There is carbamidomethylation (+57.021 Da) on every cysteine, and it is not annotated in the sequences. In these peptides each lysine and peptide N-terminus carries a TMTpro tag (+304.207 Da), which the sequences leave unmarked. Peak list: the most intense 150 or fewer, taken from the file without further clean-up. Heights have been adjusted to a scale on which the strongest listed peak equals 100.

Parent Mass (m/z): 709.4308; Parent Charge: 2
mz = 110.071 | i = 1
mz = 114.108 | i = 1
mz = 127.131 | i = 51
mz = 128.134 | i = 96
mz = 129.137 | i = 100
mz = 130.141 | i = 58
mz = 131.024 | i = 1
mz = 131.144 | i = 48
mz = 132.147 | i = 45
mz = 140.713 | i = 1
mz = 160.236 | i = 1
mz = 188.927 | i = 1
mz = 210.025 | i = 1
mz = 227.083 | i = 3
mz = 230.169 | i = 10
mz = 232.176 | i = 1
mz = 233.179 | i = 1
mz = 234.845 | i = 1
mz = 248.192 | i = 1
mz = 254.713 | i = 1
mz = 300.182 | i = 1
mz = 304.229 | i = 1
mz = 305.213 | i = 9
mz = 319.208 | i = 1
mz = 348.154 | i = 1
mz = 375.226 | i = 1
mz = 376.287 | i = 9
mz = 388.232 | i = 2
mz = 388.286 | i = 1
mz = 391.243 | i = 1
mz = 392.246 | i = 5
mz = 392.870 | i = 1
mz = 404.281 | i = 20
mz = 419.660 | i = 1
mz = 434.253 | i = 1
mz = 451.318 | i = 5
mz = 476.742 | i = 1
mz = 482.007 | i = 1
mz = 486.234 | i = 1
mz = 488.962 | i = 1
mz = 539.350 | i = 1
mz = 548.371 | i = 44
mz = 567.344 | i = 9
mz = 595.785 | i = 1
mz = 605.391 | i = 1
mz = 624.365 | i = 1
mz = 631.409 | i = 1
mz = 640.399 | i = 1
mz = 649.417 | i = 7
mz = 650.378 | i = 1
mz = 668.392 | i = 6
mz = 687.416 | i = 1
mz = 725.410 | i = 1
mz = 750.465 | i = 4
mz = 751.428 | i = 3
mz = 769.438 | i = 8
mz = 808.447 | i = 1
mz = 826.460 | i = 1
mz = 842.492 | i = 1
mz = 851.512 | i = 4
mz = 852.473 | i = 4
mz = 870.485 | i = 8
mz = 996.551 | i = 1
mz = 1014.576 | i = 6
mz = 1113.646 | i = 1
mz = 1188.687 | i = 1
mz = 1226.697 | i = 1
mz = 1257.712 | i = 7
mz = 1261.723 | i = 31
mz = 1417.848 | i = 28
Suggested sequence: VYTTTPK (99%)
Monoisotopic mass: 1416.8474 Da; Matched intensity: 87%; Bond coverage: 6 of 6; Residues the ladder does not order: none
Assignments: 127.131 reporter, 128.134 reporter, 129.137 reporter, 130.141 reporter, 131.144 reporter, 132.147 reporter, 305.213 cleaved tag, 376.287 a1, 404.281 b1, 451.318 y1, 539.350 a2, 548.371 y2, 567.344 b2, 631.409 y3-18, 640.399 a3, 649.417 y3, 650.378 b3-18, 668.392 b3, 750.465 y4, 751.428 b4-18, 769.438 b4, 842.492 a5, 851.512 y5, 852.473 b5-18, 870.485 b5, 1014.576 y6, 1417.848 precursor

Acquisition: Peptides were produced with trypsin as the protease. Instrument of acquisition: Orbitrap Exploris 480. The software merged each recognised isotope cluster into one peak at charge 1.